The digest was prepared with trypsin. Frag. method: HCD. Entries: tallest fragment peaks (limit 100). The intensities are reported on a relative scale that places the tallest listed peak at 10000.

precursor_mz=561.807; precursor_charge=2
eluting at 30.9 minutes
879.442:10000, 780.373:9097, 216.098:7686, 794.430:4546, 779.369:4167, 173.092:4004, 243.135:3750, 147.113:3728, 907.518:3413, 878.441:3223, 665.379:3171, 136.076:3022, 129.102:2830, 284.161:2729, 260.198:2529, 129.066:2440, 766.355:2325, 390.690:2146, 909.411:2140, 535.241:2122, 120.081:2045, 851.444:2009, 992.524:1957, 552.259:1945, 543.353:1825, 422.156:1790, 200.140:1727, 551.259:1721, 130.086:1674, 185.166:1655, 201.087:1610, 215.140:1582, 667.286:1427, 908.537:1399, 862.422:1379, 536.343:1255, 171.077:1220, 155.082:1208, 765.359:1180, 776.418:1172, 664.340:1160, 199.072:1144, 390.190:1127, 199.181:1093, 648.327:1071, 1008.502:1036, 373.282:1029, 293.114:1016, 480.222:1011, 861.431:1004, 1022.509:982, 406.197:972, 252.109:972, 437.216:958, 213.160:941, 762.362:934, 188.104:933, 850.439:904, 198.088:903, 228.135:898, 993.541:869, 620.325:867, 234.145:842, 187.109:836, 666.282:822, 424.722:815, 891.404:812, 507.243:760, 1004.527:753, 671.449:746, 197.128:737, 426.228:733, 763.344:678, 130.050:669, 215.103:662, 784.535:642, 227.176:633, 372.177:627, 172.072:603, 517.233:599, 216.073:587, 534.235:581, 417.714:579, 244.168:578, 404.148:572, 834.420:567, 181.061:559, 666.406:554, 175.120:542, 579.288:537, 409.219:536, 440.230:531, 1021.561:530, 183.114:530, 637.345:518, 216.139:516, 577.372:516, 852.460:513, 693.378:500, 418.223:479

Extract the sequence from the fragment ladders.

With a charge of 2+, the precursor at m/z 561.807 amounts to 1121.599 Da as a neutral molecule.

y ions read from the C-terminal end; the starting point is water plus a proton (19.018):
y1 147.113: +128.095 = K
y2 260.198: +113.085 = L/I
y3 373.282: +113.084 = L/I
y4 536.343: +163.061 = Y
y6 794.430: +258.087 = a gap consistent with E + E
y7 907.518: +113.088 = L/I
y8 1021.561: +114.043 = N
Last y -> MH+ (whole peptide): 101.05 = T

These singly charged ions give only part of the sequence: TNL<258.087>YLLK. Any L could be I.

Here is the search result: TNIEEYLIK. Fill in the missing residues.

EE weighs 258.085, for the gap of 258.087.
The whole peptide comes to 1121.597 Da, against 1121.599 measured.

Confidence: confident, 99%
Fragment ions: 129.102 y1-H2O; 130.086 y1-NH3; 136.076 Y immonium; 147.113 y1; 188.104 a2; 198.088 b2-H2O; 199.072 b2-NH3; 216.098 b2; 260.198 y2; 372.177 int(IEE); 373.282 y3; 404.148 int(EEY-H2O); 406.197 int(EYL); 422.156 int(EEY); 535.241 int(IEEY); 536.343 y4; 776.418 y6-H2O; 794.430 y6; 907.518 y7; 1004.527 y8-NH3; 1021.561 y8